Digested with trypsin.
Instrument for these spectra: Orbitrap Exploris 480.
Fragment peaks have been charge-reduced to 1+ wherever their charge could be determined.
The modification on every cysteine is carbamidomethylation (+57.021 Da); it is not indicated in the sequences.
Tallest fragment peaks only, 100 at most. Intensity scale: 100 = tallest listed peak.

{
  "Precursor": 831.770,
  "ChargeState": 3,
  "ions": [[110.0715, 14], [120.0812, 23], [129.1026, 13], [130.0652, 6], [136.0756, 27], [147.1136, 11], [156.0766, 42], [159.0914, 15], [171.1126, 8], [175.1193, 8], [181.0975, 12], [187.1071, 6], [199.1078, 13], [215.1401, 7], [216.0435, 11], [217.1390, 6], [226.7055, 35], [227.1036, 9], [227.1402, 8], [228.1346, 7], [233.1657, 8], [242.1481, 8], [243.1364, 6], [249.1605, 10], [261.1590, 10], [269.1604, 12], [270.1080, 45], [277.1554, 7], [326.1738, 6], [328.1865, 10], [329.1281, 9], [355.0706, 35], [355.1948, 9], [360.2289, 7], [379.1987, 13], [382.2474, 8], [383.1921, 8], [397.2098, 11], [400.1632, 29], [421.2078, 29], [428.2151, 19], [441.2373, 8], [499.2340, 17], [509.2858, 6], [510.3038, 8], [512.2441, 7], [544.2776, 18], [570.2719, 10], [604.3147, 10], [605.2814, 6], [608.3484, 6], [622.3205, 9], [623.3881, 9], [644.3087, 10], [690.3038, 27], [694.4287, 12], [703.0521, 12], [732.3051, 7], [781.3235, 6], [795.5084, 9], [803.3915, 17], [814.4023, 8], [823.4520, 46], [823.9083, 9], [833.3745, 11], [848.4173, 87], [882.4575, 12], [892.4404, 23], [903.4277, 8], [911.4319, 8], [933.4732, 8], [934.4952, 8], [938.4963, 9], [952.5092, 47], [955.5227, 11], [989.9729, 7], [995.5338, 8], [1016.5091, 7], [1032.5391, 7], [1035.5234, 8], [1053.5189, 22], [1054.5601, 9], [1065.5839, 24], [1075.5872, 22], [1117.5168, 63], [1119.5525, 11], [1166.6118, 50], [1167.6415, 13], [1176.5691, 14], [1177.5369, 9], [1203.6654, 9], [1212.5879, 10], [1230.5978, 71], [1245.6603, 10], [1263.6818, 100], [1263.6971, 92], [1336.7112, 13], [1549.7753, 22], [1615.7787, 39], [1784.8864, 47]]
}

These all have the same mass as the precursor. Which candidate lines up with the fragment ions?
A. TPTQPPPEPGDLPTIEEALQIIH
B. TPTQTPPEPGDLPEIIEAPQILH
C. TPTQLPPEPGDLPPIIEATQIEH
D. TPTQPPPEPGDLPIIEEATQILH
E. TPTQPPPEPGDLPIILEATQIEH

A. b and y ions matched to peaks: 15 for A, 7 for B, 3 for C, 12 for D and 9 for E.

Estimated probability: 0.99
Explained peaks:
156.0766 → y1
269.1604 → y2
382.2474 → y3
510.3038 → y4
623.3881 → y5
694.4287 → y6
952.5092 → y8
1065.5839 → y9
1263.6971 → y11
199.1078 → b2
428.2151 → b4
622.3205 → b6
848.4173 → b8
1117.5168 → b11
1230.5978 → b12
934.4952 → y8-H2O
181.0975 → b2-H2O
604.3147 → b6-H2O
1212.5879 → b12-H2O
171.1126 → a2
270.1080 → internal-PGD
326.1738 → internal-DLP
383.1921 → internal-PGDL
421.2078 → internal-PPPE
441.2373 → internal-PTIE
110.0715 → imm H